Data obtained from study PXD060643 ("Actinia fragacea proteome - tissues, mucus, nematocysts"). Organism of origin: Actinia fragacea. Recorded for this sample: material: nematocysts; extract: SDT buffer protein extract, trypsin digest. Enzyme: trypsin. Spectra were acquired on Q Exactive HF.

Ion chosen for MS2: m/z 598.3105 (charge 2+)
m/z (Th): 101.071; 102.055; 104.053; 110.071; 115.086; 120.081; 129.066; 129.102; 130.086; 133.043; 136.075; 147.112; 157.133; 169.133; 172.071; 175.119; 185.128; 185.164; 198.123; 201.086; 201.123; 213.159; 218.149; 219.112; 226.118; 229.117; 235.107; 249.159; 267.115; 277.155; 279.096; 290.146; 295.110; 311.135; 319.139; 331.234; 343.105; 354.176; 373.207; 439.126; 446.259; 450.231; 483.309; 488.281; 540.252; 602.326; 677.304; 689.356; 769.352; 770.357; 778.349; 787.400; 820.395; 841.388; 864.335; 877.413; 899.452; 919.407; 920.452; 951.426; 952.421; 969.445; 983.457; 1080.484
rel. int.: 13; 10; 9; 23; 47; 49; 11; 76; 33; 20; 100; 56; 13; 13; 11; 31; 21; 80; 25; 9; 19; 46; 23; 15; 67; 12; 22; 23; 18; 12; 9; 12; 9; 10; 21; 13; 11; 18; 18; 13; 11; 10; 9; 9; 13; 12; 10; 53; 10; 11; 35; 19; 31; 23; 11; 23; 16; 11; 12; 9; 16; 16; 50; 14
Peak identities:
ion	m/z
y1	147.112
y4	488.281
y5	602.326
y6	689.356
y7	820.395
y8	983.457
b2	213.159
y1-H2O	129.102
y1-NH3	130.086
a2	185.164
imm. Q	101.071
imm. M	104.053
imm. Y	136.075
Rank 1: VLYMSNNQVK (99%)
Mods: none
Formula: C52H86N14O16S
Calculated mass: 1194.6067 Da
Precursor mass error: -0.2 ppm
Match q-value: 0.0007
From protein: Dynein axonemal light chain 1 (LOC116297538, A0A6P8I1M7)
Observed mass: 1194.606 Da
Order taken from the database: V1-L2, N7-V9